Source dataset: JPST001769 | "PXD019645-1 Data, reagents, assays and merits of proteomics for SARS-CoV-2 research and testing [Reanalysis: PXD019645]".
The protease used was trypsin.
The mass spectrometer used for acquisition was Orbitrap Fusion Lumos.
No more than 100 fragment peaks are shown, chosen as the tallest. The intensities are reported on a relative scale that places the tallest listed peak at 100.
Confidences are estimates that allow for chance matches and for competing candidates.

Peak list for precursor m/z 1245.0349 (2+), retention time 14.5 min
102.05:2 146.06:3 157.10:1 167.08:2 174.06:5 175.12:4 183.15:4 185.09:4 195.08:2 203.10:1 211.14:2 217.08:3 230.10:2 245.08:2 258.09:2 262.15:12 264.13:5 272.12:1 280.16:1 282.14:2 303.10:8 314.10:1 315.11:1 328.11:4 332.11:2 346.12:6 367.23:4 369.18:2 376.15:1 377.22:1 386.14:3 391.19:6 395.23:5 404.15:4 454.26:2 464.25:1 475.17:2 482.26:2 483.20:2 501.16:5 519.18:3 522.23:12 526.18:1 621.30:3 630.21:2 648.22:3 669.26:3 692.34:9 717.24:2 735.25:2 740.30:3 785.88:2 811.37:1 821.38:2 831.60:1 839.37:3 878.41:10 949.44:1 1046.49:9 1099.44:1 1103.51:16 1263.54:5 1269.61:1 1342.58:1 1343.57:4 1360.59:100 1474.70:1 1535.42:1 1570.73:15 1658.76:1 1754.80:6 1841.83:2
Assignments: [(102.05, "immonium E"), (146.06, "a1"), (157.10, "internal SP-CO"), (167.08, "internal SP-H2O"), (174.06, "b1"), (175.12, "y1"), (183.15, "internal PL-CO"), (185.09, "internal SP"), (211.14, "internal PL"), (217.08, "internal TD"), (230.10, "internal PC(+57.02)-CO"), (245.08, "internal DE"), (258.09, "internal PC(+57.02)"), (262.15, "y2"), (264.13, "internal PSP-H2O"), (272.12, "internal SPS"), (282.14, "internal PSP"), (303.10, "b2"), (314.10, "internal DES-H2O"), (315.11, "internal PC(+57.02)G"), (328.11, "internal ETD-H2O"), (332.11, "internal DES"), (346.12, "internal ETD"), (369.18, "internal SPSP"), (376.15, "a3"), (386.14, "b3-H2O"), (391.19, "y3"), (395.23, "internal PSPL"), (404.15, "b3"), (475.17, "internal ETDE"), (483.20, "internal PC(+57.02)GPA"), (501.16, "b4-H2O"), (519.18, "b4"), (522.23, "y4"), (621.30, "y5"), (630.21, "b5-H2O"), (648.22, "b5"), (692.34, "y6"), (717.24, "b6-H2O"), (735.25, "b6"), (785.88, "y15 2+"), (821.38, "y7"), (878.41, "y8"), (949.44, "y9"), (1046.49, "y10"), (1103.51, "y11"), (1263.54, "y12"), (1342.58, "y13-H2O"), (1343.57, "y13-NH3"), (1360.59, "y13"), (1570.73, "y15"), (1754.80, "y17"), (1841.83, "y18")]
Peptide candidates: {"(+42.01)-METDESPSPLPC(+57.02)GPAGEAVMESR": 0.99}
Explained intensity: 90%
Measured neutral mass: 2488.055 Da
Order not fixed by the main ion series: P7-S8, P9-L10